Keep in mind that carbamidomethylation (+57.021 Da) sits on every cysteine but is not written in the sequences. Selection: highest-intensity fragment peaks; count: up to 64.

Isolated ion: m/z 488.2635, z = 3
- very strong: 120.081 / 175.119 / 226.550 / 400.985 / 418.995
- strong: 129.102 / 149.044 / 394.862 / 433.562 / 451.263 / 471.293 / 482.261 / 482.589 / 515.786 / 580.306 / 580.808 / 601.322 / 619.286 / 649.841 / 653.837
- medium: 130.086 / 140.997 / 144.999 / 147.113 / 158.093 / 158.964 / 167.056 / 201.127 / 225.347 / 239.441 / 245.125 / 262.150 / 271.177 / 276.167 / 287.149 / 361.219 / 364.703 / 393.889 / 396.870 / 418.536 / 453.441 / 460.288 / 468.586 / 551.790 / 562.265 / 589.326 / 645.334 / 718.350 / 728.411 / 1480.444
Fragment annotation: 175.12 = y1+ | 262.15 = y2+ | 361.22 = y3+ | 460.29 = y4+ | 589.33 = y5+ | 451.26 = y8++ | 515.79 = y9++ | 580.31 = y10++ | 562.27 = b4+ | 619.29 = b5+ | 718.35 = b6+ | 551.79 = b9++ | 601.32 = b10++ | 158.09 = y1-NH3+ | 245.13 = y2-NH3+ | 728.41 = y6-NH3+ | 364.70 = y6-NH3++ | 649.84 = y11-NH3++ | 287.15 = b2-NH3+ | 482.26 = precursor-H2O+++ | 482.59 = precursor-NH3+++ | 120.08 = imm(F) | 580.81 = y10++ iso1
ID: FREEGVREVVSR (confidence 99%)
Precursor error: -0.1 ppm
Matched intensity: 47%
Cleavages seen: 10 of 11
Neutral mass: 1461.769 Da

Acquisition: The origin of the sample is Fomitopsis pinicola. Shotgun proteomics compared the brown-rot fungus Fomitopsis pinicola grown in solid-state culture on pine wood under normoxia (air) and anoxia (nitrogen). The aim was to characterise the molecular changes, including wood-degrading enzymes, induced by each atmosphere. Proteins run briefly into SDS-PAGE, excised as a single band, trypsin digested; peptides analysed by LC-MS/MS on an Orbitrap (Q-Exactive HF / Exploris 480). Enzyme used for proteolysis: trypsin. The experiment used Orbitrap Exploris 480 as its mass spectrometer.